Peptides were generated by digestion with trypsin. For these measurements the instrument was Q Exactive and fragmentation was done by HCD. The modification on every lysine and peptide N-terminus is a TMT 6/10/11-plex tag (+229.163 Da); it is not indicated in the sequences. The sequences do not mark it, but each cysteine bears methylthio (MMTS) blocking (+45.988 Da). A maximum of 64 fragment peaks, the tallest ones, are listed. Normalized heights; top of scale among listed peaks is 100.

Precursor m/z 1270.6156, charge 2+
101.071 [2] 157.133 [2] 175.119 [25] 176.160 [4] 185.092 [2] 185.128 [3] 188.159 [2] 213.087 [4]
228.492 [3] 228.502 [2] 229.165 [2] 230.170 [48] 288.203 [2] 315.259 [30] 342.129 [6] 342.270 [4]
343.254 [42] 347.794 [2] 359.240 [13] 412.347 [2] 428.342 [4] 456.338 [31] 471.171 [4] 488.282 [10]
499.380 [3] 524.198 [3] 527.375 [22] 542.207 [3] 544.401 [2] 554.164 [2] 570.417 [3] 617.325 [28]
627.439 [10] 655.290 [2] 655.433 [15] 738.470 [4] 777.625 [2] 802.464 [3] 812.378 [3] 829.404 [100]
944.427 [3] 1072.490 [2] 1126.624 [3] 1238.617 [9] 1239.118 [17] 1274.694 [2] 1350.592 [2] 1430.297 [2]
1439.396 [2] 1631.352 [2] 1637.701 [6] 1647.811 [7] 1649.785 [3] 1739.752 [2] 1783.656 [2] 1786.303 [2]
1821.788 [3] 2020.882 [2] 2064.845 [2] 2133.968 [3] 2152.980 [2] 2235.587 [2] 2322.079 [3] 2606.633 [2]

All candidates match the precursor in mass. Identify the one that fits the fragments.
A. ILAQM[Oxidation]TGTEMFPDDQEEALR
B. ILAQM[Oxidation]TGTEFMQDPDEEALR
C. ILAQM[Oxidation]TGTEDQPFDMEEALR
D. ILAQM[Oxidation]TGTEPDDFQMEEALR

B = ILAQM[Oxidation]TGTEFMQDPDEEALR.

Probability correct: 99%
Annotated peaks: y1 (175.12), y2 (288.20), y3 (359.24), y4 (488.28), y5 (617.33), y7 (829.40), y8 (944.43), y9 (1072.49), y11 (1350.59), y14 (1637.70), b1 (343.25), b2 (456.34), b3 (527.38), b4 (655.43), b5 (802.46), y7-NH3 (812.38), y16-CH4SO (1821.79), y18-CH4SO (2020.88), y19-CH4SO (2133.97), b5-CH4SO (738.47), b9-CH4SO (1126.62), a1 (315.26), a2 (428.34), a3 (499.38), a4 (627.44), precursor-CH4SO++ (1238.62), int LA-CO (157.13), int DP-CO (185.09), int LA (185.13), int DP (213.09), int PDE (342.13), int PDEE (471.17), int PDEEA (542.21), int PDEEAL (655.29), imm Q (101.07), intact tag (230.17), precursor-CH4SO++ isotope (1239.12)